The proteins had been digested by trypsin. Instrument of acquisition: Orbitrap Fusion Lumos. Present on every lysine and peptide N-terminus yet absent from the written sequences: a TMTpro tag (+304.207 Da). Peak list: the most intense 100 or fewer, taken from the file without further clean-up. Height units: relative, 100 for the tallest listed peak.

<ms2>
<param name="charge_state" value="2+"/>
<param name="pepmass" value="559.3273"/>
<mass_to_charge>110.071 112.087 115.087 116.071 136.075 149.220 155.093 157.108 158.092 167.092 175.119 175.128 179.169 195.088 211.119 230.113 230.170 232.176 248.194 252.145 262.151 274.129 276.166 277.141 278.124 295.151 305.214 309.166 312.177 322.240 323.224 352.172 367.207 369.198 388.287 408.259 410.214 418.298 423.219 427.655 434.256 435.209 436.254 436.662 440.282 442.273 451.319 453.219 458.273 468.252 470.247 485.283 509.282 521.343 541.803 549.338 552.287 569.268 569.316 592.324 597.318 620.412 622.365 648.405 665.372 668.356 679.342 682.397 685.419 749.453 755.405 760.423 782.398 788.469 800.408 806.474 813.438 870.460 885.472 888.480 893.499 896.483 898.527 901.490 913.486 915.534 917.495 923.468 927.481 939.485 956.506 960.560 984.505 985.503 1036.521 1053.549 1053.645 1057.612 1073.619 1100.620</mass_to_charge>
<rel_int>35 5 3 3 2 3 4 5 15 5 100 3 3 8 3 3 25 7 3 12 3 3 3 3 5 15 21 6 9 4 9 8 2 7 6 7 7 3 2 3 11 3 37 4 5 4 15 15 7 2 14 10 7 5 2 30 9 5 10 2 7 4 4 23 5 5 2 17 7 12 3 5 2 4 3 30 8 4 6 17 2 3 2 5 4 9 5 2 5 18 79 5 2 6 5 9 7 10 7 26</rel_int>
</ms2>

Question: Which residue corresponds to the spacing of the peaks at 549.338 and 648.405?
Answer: Observed difference: 99.067. Matching residue: valine (V). Residue mass: 99.068.

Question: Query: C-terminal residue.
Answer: R (arginine).

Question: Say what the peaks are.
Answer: 175.12 y1 +R; 312.18 y2 +H; 369.20 y3 +G; 470.25 y4 +T; 569.32 y5 +V; 682.40 y6 +I; 436.25 b1 +M; 549.34 b2 +I; 648.41 b3 +V; 749.45 b4 +T; 806.47 b5 +G; 157.11 y1-H2O; 158.09 y1-NH3; 295.15 y2-NH3; 352.17 y3-NH3; 453.22 y4-NH3; 552.29 y5-NH3; 665.37 y6-NH3; 788.47 b5-H2O; 408.26 a1; 521.34 a2; 620.41 a3; 167.09 internal-GH-CO; 195.09 internal-GH; 110.07 imm H; 112.09 imm R-NH3; 305.21 tag ion

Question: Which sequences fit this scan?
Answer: MIVTGHR
Assignment confidence: 99%

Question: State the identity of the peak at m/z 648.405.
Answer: The peak at m/z 648.405 is the ion b3, which here means the first 3 residues (MIV), charge 1+.

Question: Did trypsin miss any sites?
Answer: Zero missed sites.